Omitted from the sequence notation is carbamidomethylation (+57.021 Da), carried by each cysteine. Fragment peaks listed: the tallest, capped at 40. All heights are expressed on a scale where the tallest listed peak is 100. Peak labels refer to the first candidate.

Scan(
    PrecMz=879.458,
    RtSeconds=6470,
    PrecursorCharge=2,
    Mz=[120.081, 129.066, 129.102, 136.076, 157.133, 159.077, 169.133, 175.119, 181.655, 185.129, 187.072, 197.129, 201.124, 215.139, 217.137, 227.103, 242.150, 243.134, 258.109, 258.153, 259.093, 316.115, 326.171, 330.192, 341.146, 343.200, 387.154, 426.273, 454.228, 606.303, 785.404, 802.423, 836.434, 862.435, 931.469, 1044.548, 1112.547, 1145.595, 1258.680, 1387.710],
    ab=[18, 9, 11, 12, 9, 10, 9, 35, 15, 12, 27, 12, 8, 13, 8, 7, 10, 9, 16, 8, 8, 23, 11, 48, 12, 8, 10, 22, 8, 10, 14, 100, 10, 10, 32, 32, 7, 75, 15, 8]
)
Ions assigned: 802.423 y7, 1145.595 y10, 175.119 y1, 931.469 y8, 1044.548 y9, 187.072 GE internal, 316.115 GEE internal, 258.109 AGE internal, 1258.680 y11, 215.139 IT internal, 185.129 b2, 197.129 PV internal, 326.171 EPV internal, 606.303 y5, 242.150 b3, 159.077 TG internal, 387.154 AGEE internal, 129.066 AG internal, 157.133 a2, 169.133 PV-CO internal, 243.134 EI internal, 259.093 EE internal, 227.103 EP internal
Top candidate: LAGEEITLEPVSTGWR, 99%
Modifications: none
Monoisotopic mass: 1756.8996 Da
Explained intensity: 69%
Bonds covered: 9 of 15
Source protein: Phenolphthiocerol/phthiocerol polyketide synthase subunit E (ppsE, P9WQE1)
Position in protein: 1176-1191
Organism: Mycobacterium tuberculosis
Residues the ladder does not order: L1-A2, P10-V11, S12-W15

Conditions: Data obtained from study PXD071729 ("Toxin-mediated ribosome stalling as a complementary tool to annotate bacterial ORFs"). Sample from Mycobacterium tuberculosis H37Rv. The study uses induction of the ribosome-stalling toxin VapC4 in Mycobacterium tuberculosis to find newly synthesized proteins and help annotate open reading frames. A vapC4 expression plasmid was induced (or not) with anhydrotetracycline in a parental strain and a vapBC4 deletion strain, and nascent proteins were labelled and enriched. Protein cleavage by trypsin. The instrument used was Orbitrap Eclipse.